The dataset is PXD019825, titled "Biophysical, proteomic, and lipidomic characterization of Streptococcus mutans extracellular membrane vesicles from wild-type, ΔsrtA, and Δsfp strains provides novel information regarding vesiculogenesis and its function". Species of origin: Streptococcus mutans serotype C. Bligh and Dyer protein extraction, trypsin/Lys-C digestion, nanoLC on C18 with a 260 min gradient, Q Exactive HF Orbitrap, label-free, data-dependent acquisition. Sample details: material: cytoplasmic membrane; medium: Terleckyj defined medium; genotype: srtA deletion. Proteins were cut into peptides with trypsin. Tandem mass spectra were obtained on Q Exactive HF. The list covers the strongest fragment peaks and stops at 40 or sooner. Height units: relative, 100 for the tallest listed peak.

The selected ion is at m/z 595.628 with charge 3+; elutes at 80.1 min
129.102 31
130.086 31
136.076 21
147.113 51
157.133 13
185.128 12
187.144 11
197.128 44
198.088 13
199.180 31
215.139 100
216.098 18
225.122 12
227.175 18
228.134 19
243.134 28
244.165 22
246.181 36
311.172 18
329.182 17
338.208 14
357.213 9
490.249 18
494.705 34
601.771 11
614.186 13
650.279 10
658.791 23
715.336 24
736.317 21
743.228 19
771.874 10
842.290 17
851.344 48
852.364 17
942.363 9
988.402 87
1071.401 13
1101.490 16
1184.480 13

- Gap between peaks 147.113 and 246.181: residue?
  The peaks are 99.068 apart, matching valine (V) with residue mass 99.068.

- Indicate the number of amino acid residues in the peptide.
  It has 15 residues.

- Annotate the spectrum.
  129.102 is y1-H2O | 130.086 is y1-NH3 | 147.113 is y1 | 198.088 is internal NT-H2O | 199.180 is internal LL-CO | 215.139 is a2 | 216.098 is internal NT | 225.122 is b2-H2O | 227.175 is internal LL | 228.134 is internal LN | 243.134 is b2 | 246.181 is y2 | 311.172 is internal LNT-H2O | 329.182 is internal LNT | 338.208 is b3-H2O | 357.213 is y3-H2O | 490.249 is y4 | 494.705 is y8^2 | 601.771 is y10^2 | 650.279 is y11-NH3^2 | 658.791 is y11^2 | 715.336 is y12^2 | 736.317 is y6 | 771.874 is y13^2 | 851.344 is y7 | 988.402 is y8 | 1101.490 is y9

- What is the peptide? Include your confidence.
  1. ELLLNTIHDMDDEVK (99%)

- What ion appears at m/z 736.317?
  The peak at m/z 736.317 is assigned to y6, which represents the last 6 residues (MDDEVK), charge 1+.

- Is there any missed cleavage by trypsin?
  There are none.

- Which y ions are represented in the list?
  y1, y2, y4, y6, y7, y8, y9, y10, y11, y12 and y13.

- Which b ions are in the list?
  b2.